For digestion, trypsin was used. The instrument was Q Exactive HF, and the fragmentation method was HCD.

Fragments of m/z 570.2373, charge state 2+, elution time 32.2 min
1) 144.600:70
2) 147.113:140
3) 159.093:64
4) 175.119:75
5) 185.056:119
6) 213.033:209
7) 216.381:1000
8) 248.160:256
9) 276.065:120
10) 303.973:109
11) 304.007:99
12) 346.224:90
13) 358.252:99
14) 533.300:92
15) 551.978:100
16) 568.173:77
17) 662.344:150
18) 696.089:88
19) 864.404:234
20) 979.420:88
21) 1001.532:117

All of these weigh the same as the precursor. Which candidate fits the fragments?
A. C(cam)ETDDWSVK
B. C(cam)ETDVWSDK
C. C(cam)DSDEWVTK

C = C(cam)DSDEWVTK. Looking at matched b and y ions, we get 2 for A, 2 for B and 7 for C.

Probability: 99%
Peak assignments: {"y1": 147.11, "y2": 248.16, "y4": 533.30, "y5": 662.34, "y7": 864.40, "y8": 979.42, "b2": 276.07, "imm(W)": 159.09}